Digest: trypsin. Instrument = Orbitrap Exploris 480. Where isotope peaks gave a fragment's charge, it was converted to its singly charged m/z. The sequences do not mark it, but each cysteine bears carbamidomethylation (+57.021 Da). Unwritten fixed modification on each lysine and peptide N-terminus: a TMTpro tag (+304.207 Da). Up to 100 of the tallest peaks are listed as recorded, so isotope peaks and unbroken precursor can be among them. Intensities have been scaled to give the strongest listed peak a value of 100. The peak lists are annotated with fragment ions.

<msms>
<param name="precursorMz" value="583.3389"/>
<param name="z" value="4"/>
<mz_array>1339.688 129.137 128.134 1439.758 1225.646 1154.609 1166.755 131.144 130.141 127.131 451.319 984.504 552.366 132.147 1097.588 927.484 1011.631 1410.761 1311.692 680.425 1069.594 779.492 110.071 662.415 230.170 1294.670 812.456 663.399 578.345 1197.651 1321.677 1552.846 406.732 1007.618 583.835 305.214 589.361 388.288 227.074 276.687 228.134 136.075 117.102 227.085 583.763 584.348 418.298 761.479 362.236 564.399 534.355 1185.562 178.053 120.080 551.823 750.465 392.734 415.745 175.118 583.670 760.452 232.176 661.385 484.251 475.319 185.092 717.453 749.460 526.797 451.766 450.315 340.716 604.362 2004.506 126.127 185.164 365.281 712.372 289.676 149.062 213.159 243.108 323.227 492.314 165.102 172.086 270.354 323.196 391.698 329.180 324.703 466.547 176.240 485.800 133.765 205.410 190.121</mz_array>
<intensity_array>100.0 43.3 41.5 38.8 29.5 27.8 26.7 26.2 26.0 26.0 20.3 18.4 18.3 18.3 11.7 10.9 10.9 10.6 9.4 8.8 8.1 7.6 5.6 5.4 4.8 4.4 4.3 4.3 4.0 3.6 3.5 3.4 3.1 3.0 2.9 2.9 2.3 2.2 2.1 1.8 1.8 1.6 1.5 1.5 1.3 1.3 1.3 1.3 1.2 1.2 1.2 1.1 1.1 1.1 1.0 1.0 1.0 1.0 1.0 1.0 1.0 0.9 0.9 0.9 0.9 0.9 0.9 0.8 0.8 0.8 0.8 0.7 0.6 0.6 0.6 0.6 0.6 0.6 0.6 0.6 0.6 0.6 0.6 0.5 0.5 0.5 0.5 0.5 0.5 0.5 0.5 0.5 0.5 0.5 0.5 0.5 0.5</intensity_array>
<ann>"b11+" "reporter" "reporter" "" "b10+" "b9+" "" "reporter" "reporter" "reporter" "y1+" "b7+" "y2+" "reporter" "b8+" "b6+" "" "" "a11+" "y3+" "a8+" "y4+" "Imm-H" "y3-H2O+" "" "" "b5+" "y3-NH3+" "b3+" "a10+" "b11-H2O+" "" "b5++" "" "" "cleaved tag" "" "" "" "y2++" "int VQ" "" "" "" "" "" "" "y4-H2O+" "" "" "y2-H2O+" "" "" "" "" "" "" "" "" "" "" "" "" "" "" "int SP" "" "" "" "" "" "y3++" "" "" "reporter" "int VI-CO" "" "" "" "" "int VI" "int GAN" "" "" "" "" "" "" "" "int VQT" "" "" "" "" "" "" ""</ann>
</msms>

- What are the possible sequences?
  * SVSPHDGLGANVIVQTK (high)

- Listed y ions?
  y1, y2, y3 and y4.

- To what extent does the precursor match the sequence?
  Computed m/z 583.3385, giving +0.6 ppm error.

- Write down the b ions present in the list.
  b3, b5, b6, b7, b8, b9, b10 and b11.